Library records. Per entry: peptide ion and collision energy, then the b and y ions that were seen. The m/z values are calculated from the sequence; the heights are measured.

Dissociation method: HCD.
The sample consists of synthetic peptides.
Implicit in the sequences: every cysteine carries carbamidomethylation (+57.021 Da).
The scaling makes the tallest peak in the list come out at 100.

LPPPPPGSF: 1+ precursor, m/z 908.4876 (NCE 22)
308.197 1 b3
405.250 2 b4
504.245 9 y5
601.298 9 y6
698.351 100 y7
743.409 1 b8
795.404 15 y8

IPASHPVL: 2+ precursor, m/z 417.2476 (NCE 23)
132.102 1 y1
211.144 4 b2
328.223 7 y3
351.700 12 b7(2+)
360.706 100 y7(2+)
506.272 4 b5
552.314 2 y5
623.351 12 y6
702.393 2 b7
720.404 35 y7

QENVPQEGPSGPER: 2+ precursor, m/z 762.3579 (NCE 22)
258.108 9 b2
372.151 9 b3
458.236 3 y4
471.220 52 b4
527.252 30 y10(2+)
642.321 6 y6
699.342 15 y7
825.374 3 b7
828.385 6 y8
1053.496 100 y10
1266.607 6 y12

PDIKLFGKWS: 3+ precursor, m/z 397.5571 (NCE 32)
106.050 18 y1
213.087 100 b2
227.637 3 b4(2+)
284.179 9 b5(2+)
292.129 28 y2
312.661 3 y5(2+)
326.171 33 b3
420.224 12 y3
433.250 12 y7(2+)
450.271 4 b8(2+)
454.266 13 b4
477.246 32 y4
489.792 3 y8(2+)
547.306 5 y9(2+)
567.350 8 b5
624.314 22 y5
714.419 2 b6
737.398 11 y6
865.493 8 y7

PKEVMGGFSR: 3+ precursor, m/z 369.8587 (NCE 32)
175.119 16 y1
205.113 4 y3(2+)
226.155 10 b2
262.151 31 y2
355.198 12 b3
409.219 18 y3
454.266 5 b4
466.241 24 y4
523.262 100 y5
654.303 6 y6
753.371 2 y7

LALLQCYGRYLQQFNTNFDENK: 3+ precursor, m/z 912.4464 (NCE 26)
147.113 6 y1
185.128 61 b2
261.156 13 y2
298.213 99 b3
390.198 11 y3
411.297 20 b4
434.196 2 y7(2+)
491.217 2 y8(2+)
505.225 13 y4
538.289 21 b9(2+)
539.355 10 b5
564.751 3 y9(2+)
619.821 23 b10(2+)
628.781 7 y10(2+)
652.294 10 y5
676.363 12 b11(2+)
692.810 3 y11(2+)
699.386 7 b6
740.392 17 b12(2+)
766.337 18 y6
804.422 21 b13(2+)
862.449 3 b7
867.384 20 y7
877.956 11 b14(2+)
908.934 6 y14(2+)
934.977 2 b15(2+)
937.445 36 y15(2+)
981.427 42 y8
985.501 2 b16(2+)
1018.977 41 y16(2+)
1075.572 9 b9
1098.992 89 y17(2+)
1116.057 4 b18(2+)
1128.496 33 y9
1163.021 100 y18(2+)
1219.563 59 y19(2+)
1238.635 10 b10
1256.554 21 y10
1276.105 27 y20(2+)
1311.624 9 y21(2+)
1351.719 18 b11
1384.613 18 y11
1479.778 8 b12
1497.697 3 y12
1607.836 6 b13

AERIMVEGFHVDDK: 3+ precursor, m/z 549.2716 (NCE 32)
147.113 50 y1
189.087 1 y3(2+)
201.087 2 b2
235.640 2 b4(2+)
262.140 94 y2
301.160 5 b5(2+)
307.151 37 y5(2+)
350.694 2 b6(2+)
357.188 13 b3
377.167 20 y3
380.685 9 y6(2+)
409.196 18 y7(2+)
443.726 2 b8(2+)
470.272 19 b4
473.717 3 y8(2+)
517.260 2 b9(2+)
523.251 2 y9(2+)
585.790 42 b10(2+)
588.771 2 y10(2+)
601.313 68 b5
613.294 35 y5
635.324 11 b11(2+)
692.838 100 b12(2+)
700.381 37 b6
723.364 2 y12(2+)
750.351 36 b13(2+)
760.362 10 y6
787.885 2 y13(2+)
817.384 22 y7
829.424 29 b7
886.445 42 b8
946.427 15 y8
1033.514 58 b9
1045.495 4 y9
1170.572 3 b10

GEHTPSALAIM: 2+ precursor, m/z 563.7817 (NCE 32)
150.058 37 y1
263.142 29 y2
324.130 8 b3
340.654 4 b7(2+)
397.196 15 b8(2+)
425.178 35 b4
432.714 6 b9(2+)
605.333 17 y6
680.300 24 b7
793.384 38 b8
864.421 100 b9
977.505 5 b10

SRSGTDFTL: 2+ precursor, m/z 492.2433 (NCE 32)
132.102 24 y1
233.150 22 y2
244.140 2 b2
302.638 2 b6(2+)
376.172 1 b7(2+)
426.696 6 b8(2+)
489.242 4 b5
604.269 100 b6
751.337 48 b7
852.385 18 b8